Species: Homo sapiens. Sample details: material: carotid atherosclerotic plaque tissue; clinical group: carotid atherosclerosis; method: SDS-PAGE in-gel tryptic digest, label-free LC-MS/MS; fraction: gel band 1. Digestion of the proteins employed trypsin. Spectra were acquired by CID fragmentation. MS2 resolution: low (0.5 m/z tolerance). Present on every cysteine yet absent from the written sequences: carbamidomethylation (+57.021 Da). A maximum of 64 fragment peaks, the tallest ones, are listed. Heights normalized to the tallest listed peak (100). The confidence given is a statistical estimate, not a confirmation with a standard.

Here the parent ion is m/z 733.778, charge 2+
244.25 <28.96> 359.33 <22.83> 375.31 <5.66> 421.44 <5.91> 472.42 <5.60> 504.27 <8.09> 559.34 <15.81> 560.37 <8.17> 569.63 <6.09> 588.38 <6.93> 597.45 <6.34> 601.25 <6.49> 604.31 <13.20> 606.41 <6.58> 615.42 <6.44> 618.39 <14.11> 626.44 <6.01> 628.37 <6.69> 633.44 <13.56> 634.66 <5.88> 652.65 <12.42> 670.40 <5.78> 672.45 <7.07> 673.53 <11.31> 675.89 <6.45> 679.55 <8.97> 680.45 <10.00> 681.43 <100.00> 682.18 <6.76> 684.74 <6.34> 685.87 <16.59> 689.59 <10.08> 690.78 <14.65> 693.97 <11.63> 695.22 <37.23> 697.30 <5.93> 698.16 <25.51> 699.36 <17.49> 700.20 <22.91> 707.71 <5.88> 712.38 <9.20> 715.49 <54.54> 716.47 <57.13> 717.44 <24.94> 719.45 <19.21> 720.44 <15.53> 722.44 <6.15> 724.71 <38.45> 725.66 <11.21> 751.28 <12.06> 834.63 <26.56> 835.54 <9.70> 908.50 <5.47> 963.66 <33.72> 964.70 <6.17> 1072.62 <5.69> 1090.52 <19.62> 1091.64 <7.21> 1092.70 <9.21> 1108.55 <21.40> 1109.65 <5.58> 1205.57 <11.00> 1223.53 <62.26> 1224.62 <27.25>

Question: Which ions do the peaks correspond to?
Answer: {"y2": 244.25, "y3": 359.33, "b4": 375.31, "y4": 472.42, "b5": 504.27, "y5": 559.34, "y10++": 604.31, "b6-H2O": 615.42, "b6": 633.44, "y6": 719.45, "precursor-H2O++": 724.71, "y7": 834.63, "y7 iso1": 835.54, "b8": 908.50, "y8": 963.66, "y8 iso1": 964.70, "b10-H2O": 1090.52, "b10-H2O iso1": 1091.64, "y9": 1092.70, "b10": 1108.55, "b10 iso1": 1109.65, "b11-H2O": 1205.57, "b11": 1223.53, "b11 iso1": 1224.62}

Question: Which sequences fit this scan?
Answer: DGSDEEDCSIDPK, 0.90